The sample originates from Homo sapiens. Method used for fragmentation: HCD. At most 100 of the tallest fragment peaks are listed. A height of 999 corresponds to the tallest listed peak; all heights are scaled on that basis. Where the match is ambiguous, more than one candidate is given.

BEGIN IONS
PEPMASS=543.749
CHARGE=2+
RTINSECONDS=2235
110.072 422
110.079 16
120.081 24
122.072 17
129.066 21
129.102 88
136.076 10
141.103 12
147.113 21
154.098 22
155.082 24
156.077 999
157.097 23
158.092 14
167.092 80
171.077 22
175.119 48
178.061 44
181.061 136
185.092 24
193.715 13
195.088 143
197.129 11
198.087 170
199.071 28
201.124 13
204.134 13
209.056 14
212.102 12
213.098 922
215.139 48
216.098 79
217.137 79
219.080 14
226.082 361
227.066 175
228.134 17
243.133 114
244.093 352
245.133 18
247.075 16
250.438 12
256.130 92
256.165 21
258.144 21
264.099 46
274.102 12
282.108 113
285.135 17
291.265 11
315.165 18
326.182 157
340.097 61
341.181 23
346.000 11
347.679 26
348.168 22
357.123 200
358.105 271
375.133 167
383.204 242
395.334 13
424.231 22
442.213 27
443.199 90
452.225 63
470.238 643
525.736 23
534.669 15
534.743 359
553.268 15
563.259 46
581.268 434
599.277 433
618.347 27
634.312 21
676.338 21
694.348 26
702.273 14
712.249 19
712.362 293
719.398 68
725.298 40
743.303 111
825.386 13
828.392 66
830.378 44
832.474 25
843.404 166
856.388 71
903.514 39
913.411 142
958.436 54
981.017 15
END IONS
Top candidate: QDMLESGLGH
How sure: secure
Also possible: nothing close
Molecular formula: C44H71N13O17S
Explained intensity: 79%
Organism: Homo sapiens
Residues whose order the peaks leave open: none
Fragment matches: {"110.072": "immonium H", "156.077": "y1", "195.088": "y2-18", "213.098": "y2", "215.139": "int(LE-28)", "216.098": "a2", "217.137": "int(ML-28)", "219.080": "int(DM-28)", "226.082": "b2-18", "227.066": "b2-17", "228.134": "int(GLG)", "243.133": "int(LE)", "244.093": "b2", "245.133": "int(ML)", "247.075": "int(DM)", "258.144": "int(SGL)", "274.102": "int(ESG)", "315.165": "int(SGLG)", "326.182": "y3", "347.679": "y7-18(2+)", "357.123": "b3-18", "358.105": "b3-17", "375.133": "b3", "383.204": "y4", "452.225": "y5-18", "470.238": "y5", "534.743": "p-18(2+)", "581.268": "y6-18", "599.277": "y6", "694.348": "y7-18", "712.362": "y7", "743.303": "b7-18", "825.386": "y8-18", "843.404": "y8", "856.388": "b8-18", "913.411": "b9-18", "958.436": "y9"}